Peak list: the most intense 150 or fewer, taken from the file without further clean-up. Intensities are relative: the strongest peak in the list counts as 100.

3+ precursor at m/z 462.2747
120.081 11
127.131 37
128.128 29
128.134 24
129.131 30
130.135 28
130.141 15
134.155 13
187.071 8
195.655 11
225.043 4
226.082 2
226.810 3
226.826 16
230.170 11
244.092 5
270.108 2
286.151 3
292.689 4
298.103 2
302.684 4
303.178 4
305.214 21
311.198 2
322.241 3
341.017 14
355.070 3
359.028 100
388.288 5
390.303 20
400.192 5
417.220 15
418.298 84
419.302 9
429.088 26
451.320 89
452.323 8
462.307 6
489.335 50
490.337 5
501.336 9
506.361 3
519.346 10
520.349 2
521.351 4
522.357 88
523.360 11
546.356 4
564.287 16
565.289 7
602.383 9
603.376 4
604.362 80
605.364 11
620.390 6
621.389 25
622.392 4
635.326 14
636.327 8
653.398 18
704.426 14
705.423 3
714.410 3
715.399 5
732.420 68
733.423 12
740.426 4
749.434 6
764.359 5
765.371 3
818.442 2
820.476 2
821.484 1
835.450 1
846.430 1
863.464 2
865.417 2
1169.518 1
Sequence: [TMTpro]-IADQMAK[TMTpro] 99%
Molecular formula: C48[13C]14H107N11[15N]4O17S
Theoretical neutral mass: 1383.8041 Da
Error: -1.3 ppm
Intensity explained: 66%
Bond coverage: 6 of 6
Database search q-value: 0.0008
Precursor neutral mass: 1383.802 Da
Residues the ladder does not order: none
Assignments: y(1) at 451.320, y(2) at 522.357, b(1) at 418.298, b(3) at 604.362, b(4) at 732.420, b(2) at 489.335, tag reporter at 127.131, tag reporter at 129.131, tag reporter at 128.128, tag reporter at 130.135, tag reporter at 128.134, whole tag at 305.214, a(1) at 390.303, y(3) at 653.398, tag reporter at 130.141, a(4) at 704.426, tag reporter at 134.155, b(4) isotope at 733.423, b(3) isotope at 605.364, y(2) isotope at 523.360, b(1) isotope at 419.302, internal AD at 187.071, y(1) isotope at 452.323, internal DQ at 244.092, b(4)-NH3 at 715.399, b(2) isotope at 490.337, b(4)-H2O at 714.410, a(4) isotope at 705.423, b(5) at 863.464, b(5)-NH3 at 846.430
Likely interfering peptide: [TMTpro]-ITTEAFNQR, charge 3, m/z 461.92; its peaks: y(2) at 303.178, y(3) at 417.220, b(2) at 519.346, y(4) at 564.287, b(3) at 620.390, y(5) at 635.326, b(4) at 749.434, b(5) at 820.476, y(7) at 865.417

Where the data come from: Enzymatic digestion was performed using trypsin. MS instrument: Orbitrap Fusion Lumos.